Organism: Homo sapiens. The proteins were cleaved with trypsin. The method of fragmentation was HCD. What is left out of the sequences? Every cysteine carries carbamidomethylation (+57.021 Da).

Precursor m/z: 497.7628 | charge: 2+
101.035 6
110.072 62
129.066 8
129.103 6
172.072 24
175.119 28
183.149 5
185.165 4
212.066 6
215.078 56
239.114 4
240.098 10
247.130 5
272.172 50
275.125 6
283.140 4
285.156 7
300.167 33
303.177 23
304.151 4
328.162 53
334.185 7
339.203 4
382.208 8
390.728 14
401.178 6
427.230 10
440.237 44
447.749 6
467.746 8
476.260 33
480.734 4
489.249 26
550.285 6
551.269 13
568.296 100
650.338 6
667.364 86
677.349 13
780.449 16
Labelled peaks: 101.035 -> b1, 110.072 -> immonium H, 175.119 -> y1, 215.078 -> b2, 300.167 -> a3, 303.177 -> y2, 328.162 -> b3, 334.185 -> y5++, 390.728 -> y6++, 427.230 -> b4, 440.237 -> y3, 447.749 -> y7++, 489.249 -> precursor-NH3++, 550.285 -> y4-H2O, 551.269 -> y4-NH3, 568.296 -> y4, 650.338 -> y5-NH3, 667.364 -> y5, 780.449 -> y6
Match: [Carbamyl]-GNLVQHQR, 0.99
Modifications: carbamylation on the N-terminus
Formula: C40H67N17O13
Error: +0.6 ppm
Explained intensity: 73%
Source protein: Zinc finger protein 417 (ZNF417, Q8TAU3)
Stretches of unproven order: none